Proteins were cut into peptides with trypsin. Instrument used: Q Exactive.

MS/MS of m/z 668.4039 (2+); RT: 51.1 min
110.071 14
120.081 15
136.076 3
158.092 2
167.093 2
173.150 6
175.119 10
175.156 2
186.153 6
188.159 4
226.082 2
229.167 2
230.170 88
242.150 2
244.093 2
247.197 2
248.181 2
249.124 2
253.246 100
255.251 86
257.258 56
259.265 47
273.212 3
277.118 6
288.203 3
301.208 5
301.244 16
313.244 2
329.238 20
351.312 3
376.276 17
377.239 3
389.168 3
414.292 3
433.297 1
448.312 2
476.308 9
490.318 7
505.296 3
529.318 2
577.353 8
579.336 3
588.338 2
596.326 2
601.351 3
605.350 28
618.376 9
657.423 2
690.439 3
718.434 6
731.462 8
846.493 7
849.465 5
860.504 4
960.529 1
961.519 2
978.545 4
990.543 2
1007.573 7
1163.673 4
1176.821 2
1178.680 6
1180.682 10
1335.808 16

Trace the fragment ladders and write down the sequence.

Given a precursor m/z of 668.4039 and a charge of 2+, the neutral mass equals 1334.793 Da.

For the y series, read from the C-terminus and start from water plus a proton (19.018):
y1 376.276: +357.258 = K(+229.16)
y2 490.318: +114.042 = N
y3 618.376: +128.058 = Q
y4 731.462: +113.086 = L/I
y5 860.504: +129.042 = E
y6 1007.573: +147.069 = F
What is left from the last y ion to MH+: 328.23 = V with the terminal +229.16

b ladder as read from the N-terminus, with a proton (1.007) as the base:
b1 329.238: +328.231 = V with the terminal +229.16
b2 476.308: +147.070 = F
b3 605.350: +129.042 = E
b4 718.434: +113.084 = L/I
b5 846.493: +128.059 = Q
b6 960.529: +114.036 = N
Between the last b ion and the whole peptide (MH+ - H2O): 357.26 = K(+229.16)

The peptide that matches is (+229.16)-VFELQNK(+229.16), with a calculated mass of 1334.796 Da. The masses do not tell L from I, so that choice is not read from the ladders.

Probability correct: 0.99
What each peak is: 120.081 F immonium | 230.170 whole tag | 301.244 a1 | 329.238 b1 | 376.276 y1 | 448.312 a2 | 476.308 b2 | 490.318 y2 | 577.353 a3 | 601.351 y3-NH3 | 605.350 b3 | 618.376 y3 | 690.439 a4 | 718.434 b4 | 731.462 y4 | 846.493 b5 | 860.504 y5 | 960.529 b6 | 990.543 y6-NH3 | 1007.573 y6 | 1335.808 precursor